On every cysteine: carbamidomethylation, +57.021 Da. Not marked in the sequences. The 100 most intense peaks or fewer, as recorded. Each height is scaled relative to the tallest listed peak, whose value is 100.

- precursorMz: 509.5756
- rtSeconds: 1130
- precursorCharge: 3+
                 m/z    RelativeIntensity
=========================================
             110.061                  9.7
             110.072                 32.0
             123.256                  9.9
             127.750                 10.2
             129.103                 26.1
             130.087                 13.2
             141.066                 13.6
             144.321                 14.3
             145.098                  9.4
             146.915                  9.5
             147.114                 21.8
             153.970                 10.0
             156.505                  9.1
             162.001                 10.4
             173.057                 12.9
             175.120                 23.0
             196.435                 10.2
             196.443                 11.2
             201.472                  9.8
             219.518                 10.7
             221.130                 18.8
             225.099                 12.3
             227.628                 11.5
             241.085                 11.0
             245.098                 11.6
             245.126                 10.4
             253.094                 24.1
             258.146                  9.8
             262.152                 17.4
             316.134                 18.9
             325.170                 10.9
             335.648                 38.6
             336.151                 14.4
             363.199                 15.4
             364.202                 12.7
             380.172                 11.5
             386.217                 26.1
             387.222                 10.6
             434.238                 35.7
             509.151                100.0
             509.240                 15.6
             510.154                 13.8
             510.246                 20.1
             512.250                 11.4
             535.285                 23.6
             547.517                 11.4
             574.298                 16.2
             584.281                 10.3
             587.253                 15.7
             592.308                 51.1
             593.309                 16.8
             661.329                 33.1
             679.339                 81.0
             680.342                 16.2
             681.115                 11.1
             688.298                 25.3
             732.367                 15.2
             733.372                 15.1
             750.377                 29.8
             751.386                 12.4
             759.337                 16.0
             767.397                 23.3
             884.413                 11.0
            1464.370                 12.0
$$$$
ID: M(ox)PASTTTAASGTATSR (prob. 99%)
Theoretical neutral mass: 1525.7042 Da; Explained intensity: 40%; Backbone bonds with an ion: 10 of 15; Species: Sparus aurata; Precursor neutral mass: 1525.705 Da; Residues the ladder does not order: M1-P2, S4-A8
Peak identities: y1 at 175.120, b2 at 245.098, y2-17 at 245.126, y2 at 262.152, b3 at 316.134, y3 at 363.199, y4 at 434.238, y5 at 535.285, y6-18 at 574.298, b6-18 at 587.253, y6 at 592.308, y6 isotope at 593.309, y7-18 at 661.329, y7 at 679.339, y7 isotope at 680.342, b7-18 at 688.298, y8-18 at 732.367, y8 at 750.377, y8 isotope at 751.386, b8-18 at 759.337

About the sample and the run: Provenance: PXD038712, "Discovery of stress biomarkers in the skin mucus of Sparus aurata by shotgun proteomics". The origin of the sample is Sparus aurata. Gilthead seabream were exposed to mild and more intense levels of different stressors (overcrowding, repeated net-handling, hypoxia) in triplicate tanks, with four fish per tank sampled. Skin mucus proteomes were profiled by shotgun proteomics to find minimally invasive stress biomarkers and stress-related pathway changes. The protease used was trypsin. Instrument of acquisition: Q Exactive.